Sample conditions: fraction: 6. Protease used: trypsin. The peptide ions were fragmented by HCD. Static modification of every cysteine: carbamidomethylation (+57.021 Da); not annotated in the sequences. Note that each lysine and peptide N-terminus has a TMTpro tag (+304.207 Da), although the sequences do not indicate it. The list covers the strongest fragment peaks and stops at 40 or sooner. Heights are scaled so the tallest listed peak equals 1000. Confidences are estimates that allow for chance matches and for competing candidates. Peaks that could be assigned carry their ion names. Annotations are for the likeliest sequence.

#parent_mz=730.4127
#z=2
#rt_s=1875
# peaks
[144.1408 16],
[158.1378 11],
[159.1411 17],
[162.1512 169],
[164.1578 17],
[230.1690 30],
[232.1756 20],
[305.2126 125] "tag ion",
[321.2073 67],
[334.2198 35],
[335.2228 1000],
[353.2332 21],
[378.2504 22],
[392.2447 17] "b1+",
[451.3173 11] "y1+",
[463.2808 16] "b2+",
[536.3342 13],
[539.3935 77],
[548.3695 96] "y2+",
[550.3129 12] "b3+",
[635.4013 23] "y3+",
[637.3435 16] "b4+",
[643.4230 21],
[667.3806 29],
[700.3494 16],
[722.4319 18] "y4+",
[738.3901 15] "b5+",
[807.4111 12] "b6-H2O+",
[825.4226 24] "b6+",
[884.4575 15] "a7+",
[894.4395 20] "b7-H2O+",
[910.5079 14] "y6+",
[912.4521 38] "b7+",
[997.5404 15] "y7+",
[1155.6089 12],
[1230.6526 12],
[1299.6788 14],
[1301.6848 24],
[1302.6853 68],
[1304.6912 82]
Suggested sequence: SASSTSSPK (very strong)
Mods: only the fixed ones; Molecular formula: C49[13C]14H108N12[15N]4O22; Monoisotopic mass: 1458.8175 Da; Precursor error: -4.6 ppm; Precursor neutral mass: 1458.811 Da; Cleavage: one end was not made by the enzyme; Stretches of unproven order: none